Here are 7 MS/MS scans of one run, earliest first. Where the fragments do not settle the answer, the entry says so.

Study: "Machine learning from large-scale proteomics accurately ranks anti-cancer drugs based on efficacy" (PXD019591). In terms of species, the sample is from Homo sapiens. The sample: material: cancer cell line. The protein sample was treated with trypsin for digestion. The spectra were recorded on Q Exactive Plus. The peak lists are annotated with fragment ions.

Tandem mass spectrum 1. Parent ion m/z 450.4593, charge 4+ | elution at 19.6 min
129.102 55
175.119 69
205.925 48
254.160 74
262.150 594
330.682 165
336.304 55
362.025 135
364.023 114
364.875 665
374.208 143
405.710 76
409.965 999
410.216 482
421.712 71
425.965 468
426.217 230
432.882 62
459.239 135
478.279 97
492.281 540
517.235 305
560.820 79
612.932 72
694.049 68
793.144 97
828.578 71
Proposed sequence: no reliable match
Precursor neutral mass: 1797.808 Da

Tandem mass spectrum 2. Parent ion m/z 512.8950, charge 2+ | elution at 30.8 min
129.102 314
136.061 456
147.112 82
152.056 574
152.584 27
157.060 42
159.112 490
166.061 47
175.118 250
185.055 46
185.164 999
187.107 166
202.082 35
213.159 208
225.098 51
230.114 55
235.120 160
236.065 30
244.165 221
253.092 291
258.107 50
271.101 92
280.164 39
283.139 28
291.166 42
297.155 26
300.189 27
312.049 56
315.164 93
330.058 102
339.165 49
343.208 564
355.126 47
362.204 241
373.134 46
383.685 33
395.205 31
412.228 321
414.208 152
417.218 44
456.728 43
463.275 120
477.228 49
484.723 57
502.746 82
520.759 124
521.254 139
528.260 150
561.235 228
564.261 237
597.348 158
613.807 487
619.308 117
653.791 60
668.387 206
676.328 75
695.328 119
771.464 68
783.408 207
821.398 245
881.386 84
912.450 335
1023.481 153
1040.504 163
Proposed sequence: unknown
Precursor neutral mass: 1023.775 Da

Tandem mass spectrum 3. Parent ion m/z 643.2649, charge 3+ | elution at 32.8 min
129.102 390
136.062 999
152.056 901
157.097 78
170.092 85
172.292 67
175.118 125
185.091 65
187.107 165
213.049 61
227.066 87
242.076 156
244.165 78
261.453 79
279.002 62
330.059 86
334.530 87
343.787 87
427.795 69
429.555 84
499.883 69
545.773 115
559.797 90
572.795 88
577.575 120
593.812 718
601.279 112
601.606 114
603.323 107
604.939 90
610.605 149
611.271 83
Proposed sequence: no confident match
Precursor neutral mass: 1926.773 Da

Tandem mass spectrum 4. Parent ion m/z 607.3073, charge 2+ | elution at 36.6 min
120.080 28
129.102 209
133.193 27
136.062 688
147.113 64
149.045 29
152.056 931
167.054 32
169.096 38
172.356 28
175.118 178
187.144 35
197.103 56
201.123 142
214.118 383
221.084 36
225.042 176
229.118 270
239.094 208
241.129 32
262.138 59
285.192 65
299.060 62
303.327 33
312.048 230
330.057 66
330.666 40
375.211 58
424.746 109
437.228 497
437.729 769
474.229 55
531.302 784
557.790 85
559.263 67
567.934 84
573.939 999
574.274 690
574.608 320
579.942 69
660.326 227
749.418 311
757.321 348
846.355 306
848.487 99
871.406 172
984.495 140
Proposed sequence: none found
Precursor neutral mass: 1212.600 Da

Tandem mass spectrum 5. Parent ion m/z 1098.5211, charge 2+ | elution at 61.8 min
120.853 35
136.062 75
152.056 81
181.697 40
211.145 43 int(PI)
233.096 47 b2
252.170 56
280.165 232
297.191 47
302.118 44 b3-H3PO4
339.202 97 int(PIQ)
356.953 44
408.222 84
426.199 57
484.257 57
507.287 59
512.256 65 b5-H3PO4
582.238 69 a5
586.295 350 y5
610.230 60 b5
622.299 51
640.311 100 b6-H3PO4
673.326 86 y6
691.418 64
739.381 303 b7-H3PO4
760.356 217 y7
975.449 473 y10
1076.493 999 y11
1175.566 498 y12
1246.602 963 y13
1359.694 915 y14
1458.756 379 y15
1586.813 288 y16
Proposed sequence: TMS[Phospho]PIQVLAVTGSASSPEQGR, probability 0.98
Modifications: phosphorylation on S3
Share of listed intensity explained: 86%
Bonds covered: 11 of 20
Species: Homo sapiens
Precursor neutral mass: 2195.028 Da

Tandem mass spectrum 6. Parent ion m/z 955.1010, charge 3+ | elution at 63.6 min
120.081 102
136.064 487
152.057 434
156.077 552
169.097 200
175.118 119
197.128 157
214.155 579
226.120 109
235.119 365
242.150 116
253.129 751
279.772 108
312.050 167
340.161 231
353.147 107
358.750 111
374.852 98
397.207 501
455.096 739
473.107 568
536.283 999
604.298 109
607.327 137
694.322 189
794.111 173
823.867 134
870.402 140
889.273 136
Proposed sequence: unknown
Precursor neutral mass: 2862.281 Da

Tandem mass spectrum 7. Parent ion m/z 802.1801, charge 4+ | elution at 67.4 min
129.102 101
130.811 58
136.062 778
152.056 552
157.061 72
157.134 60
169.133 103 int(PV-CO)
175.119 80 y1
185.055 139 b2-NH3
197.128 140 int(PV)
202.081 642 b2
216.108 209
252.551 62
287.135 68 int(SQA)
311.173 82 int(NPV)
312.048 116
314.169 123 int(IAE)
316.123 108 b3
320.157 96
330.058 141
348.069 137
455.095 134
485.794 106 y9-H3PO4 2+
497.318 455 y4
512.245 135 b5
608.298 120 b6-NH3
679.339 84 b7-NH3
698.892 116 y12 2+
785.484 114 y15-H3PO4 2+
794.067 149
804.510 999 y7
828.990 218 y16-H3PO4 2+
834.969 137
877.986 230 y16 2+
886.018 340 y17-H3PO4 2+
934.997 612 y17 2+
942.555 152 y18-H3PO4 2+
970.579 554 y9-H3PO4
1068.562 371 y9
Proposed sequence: NSNPVIAELSQAINSGTLLSKPS[Phospho]PPLPPKR, probability 0.90
Modifications: phosphorylation on S23
Share of listed intensity explained: 68%
Bonds covered: 10 of 29
Species: Homo sapiens
Precursor neutral mass: 3204.691 Da